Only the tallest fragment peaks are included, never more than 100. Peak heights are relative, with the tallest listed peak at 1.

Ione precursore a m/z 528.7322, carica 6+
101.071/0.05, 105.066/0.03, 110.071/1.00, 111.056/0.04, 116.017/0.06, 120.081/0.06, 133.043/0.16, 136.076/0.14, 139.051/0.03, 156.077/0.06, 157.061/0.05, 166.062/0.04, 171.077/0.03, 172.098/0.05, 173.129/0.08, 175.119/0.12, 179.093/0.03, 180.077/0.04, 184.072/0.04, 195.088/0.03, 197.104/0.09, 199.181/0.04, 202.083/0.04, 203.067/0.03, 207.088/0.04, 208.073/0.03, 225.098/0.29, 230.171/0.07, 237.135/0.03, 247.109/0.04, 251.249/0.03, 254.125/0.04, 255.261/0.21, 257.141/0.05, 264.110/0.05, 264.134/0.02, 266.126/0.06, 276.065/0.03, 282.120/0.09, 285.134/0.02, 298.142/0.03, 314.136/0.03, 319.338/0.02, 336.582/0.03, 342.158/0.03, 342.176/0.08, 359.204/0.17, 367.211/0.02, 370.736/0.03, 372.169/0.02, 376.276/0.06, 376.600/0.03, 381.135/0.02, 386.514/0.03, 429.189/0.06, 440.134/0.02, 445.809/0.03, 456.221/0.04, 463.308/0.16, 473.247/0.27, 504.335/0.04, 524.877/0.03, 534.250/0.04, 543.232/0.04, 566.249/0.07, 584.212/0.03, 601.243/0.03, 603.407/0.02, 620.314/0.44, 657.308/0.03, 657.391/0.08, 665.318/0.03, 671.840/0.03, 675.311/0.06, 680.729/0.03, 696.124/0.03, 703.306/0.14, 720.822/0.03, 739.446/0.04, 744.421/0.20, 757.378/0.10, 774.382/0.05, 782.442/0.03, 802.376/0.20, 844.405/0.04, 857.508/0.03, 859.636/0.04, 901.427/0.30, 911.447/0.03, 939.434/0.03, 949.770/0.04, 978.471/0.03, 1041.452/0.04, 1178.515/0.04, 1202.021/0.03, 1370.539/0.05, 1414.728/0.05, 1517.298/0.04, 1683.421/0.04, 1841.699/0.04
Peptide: HSHGFHVHQYGDTSNSC[+57.0215]DSLGSHFNPSR
Match confidence: 0.90
PTMs: carbamidomethylation on C17
Formula: C133H187N45O45S
Error: +1.5 ppm
Order not shown by the fragments: H1-S2, H3-F5, Y10-L20, P26-S27
Peaks accounted for:
m/z 110.071: H immonium
m/z 620.314: y(5)
m/z 901.427: y(8)
m/z 225.098: b(2)
m/z 473.247: y(4)
m/z 802.376: b(7)
m/z 359.204: y(3)
m/z 133.043: C(cam) immonium
m/z 136.076: Y immonium
m/z 703.306: b(6)
m/z 175.119: y(1)
m/z 757.378: y(6)
m/z 282.120: internal SHG
m/z 197.104: a(2)
m/z 342.176: y(3)-17
m/z 566.249: b(5)
m/z 120.081: F immonium
m/z 266.126: internal HQ
m/z 429.189: internal HQY
m/z 675.311: a(6)
m/z 257.141: internal FH-28
m/z 101.071: Q immonium
m/z 774.382: a(7)
m/z 264.110: internal SHG-18
m/z 844.405: y(7)
m/z 456.221: y(4)-17
m/z 534.250: b(9)^2
m/z 207.088: b(2)-18
m/z 202.083: internal SN
m/z 184.072: internal SN-18
m/z 939.434: b(8)
m/z 237.135: internal HV
m/z 203.067: internal DS
m/z 276.065: internal C[+57.0215]D
m/z 342.158: internal HGF
m/z 195.088: internal HG
m/z 285.134: internal FH
m/z 372.169: internal SHF

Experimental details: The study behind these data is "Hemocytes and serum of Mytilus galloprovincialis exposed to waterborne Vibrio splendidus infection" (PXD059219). Organism of origin: Mytilus galloprovincialis. Cleavage enzyme: trypsin. The peptides were measured on LTQ Orbitrap Elite.